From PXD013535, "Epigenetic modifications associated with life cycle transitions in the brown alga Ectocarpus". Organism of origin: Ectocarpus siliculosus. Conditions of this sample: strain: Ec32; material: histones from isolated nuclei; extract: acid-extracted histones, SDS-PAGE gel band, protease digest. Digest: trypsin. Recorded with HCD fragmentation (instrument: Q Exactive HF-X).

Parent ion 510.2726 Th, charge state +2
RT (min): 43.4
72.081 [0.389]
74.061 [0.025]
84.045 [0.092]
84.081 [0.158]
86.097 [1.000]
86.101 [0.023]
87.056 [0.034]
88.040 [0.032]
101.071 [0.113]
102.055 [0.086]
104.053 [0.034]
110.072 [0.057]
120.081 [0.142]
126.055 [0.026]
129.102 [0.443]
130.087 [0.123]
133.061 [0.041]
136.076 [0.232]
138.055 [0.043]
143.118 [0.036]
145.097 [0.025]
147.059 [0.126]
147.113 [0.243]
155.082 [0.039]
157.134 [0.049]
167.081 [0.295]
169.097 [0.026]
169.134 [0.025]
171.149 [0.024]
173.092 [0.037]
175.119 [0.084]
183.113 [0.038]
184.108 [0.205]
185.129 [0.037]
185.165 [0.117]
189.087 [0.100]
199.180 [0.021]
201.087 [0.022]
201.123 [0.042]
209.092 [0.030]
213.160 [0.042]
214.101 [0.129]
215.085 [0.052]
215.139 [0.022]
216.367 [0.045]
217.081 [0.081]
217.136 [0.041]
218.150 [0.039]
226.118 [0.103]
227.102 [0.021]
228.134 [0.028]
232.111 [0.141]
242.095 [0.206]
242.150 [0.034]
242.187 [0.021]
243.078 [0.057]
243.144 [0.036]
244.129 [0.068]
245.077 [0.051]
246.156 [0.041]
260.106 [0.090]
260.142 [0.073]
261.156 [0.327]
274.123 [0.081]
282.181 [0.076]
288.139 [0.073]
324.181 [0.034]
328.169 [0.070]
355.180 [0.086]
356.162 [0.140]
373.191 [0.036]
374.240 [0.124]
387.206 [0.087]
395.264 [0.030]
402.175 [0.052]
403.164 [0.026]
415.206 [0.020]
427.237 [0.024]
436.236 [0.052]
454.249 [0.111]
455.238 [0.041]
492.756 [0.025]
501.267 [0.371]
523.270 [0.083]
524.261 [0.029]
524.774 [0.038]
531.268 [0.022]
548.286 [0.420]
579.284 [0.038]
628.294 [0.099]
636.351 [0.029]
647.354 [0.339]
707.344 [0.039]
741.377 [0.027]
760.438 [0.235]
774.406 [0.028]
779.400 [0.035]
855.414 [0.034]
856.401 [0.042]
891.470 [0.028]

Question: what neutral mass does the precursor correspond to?
Neutral mass = 2 × (m/z − 1.00728) = 1018.531 Da.

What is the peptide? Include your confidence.
1. QMIVC[Propionamide]INK | 90%

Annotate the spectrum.
86.097 is L/I immonium | 129.102 is y1-H2O | 548.286 is y4 | 72.081 is V immonium | 501.267 is precursor-H2O 2+ | 647.354 is y5 | 261.156 is y2 | 147.113 is y1 | 760.438 is y6 | 242.095 is b2-H2O | 84.081 is K-NH3 immonium | 232.111 is a2 | 356.162 is b3-NH3 | 374.240 is y3 | 130.087 is y1-NH3 | 185.165 is internal IV-CO | 101.071 is a1 | 454.249 is b4-H2O | 628.294 is b5-H2O | 84.045 is Q-NH3 immonium | 260.106 is b2 | 387.206 is internal IVC[Propionamide] | 355.180 is b3-H2O | 274.123 is internal VC[Propionamide] | 260.142 is internal C[Propionamide]I-CO | 288.139 is internal C[Propionamide]I | 244.129 is y2-NH3 | 243.078 is b2-NH3 | 213.160 is internal IV | 856.401 is b7-NH3 | 243.144 is y2-H2O | 373.191 is b3 | 87.056 is N immonium | 855.414 is b7-H2O | 324.181 is y5 2+ | 104.053 is M immonium | 228.134 is internal IN | 741.377 is b6-H2O

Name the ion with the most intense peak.
m/z 86.097, ion L/I immonium, the immonium ion of leucine or isoleucine.

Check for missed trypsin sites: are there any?
Zero.

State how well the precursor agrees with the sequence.
Since the calculated m/z is 510.2725, the error works out to +0.3 ppm.

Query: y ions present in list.
y1, y2, y3, y4, y5 and y6.